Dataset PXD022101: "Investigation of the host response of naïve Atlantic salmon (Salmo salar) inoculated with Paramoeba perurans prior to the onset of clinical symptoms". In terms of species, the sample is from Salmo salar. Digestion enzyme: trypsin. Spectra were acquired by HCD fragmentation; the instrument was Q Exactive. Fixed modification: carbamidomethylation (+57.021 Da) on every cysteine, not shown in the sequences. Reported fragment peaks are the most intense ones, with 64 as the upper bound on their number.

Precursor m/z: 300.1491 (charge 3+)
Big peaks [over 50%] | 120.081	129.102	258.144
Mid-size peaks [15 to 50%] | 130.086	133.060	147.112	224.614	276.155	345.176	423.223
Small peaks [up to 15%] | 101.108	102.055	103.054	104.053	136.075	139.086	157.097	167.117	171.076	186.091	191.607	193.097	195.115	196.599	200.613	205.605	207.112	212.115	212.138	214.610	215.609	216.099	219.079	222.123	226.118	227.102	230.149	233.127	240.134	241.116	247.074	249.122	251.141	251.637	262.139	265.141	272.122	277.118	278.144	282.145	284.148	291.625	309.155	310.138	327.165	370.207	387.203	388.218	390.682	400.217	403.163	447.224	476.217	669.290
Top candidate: TKDMFEK
Reliability: 0.99
Next best: n/a
Mods: none
Theoretical neutral mass: 897.4266 Da
Cleavages seen: 5 of 6
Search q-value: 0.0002
Observed mass: 897.425 Da
Residues whose order the peaks leave open: T1-K2
Fragment annotation: 120.081 -> Imm-F; 129.102 -> y1-18; 258.144 -> y2-18; 147.112 -> y1; 130.086 -> y1-17; 345.176 -> b3; 423.223 -> y3; 276.155 -> y2; 327.165 -> b3-18; 249.122 -> FE-28 internal; 230.149 -> b2; 104.053 -> Imm-M; 277.118 -> FE internal; 390.682 -> y6-17^2+; 669.290 -> y5; 212.115 -> y3^2+; 102.055 -> Imm-E; 219.079 -> DM-28 internal; 212.138 -> b2-18; 247.074 -> DM internal; 476.217 -> b4; 101.108 -> Imm-K